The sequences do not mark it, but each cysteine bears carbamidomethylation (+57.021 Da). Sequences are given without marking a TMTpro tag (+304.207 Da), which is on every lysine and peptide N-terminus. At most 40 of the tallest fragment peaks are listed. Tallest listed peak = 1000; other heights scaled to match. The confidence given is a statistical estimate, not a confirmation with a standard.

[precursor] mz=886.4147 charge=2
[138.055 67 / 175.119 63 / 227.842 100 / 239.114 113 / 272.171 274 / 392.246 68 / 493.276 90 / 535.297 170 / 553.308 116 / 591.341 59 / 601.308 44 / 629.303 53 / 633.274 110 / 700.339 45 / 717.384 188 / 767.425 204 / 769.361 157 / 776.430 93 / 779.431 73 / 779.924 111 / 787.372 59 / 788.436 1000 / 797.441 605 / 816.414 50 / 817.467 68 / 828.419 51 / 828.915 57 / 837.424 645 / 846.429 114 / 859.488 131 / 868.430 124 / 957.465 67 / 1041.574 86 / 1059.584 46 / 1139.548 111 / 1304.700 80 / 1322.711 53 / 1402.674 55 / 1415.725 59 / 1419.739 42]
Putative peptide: SAGAGS[Phospho]PARPPS[Phospho]PR
Est. probability: 90%
Chemical formula: C62[13C]7H117N21[15N]2O27P2
Calculated monoisotopic mass: 1770.8140 Da
Error: +0.5 ppm
Backbone bonds with an ion: 6 of 13
Order not shown by the fragments: A2-A4, G5-S6, P7-R9, P10-S12
Fragment assignments: 175.119 y1; 272.171 y2; 392.246 b1; 535.297 y5-H3PO4; 591.341 b4; 633.274 y5; 717.384 b6-H3PO4; 837.424 parent-H3PO4²⁺; 859.488 y8-H3PO4; 957.465 y8; 1041.574 b9-H3PO4; 1139.548 b9; 1402.674 b12-H3PO4

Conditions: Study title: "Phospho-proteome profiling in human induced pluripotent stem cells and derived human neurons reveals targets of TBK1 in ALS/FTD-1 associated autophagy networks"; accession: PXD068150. The sample comes from Homo sapiens. Sample conditions: method: TMTpro 18-plex, Orbitrap HCD MS2. The enzyme used for digestion was trypsin. Peptides were fragmented with HCD.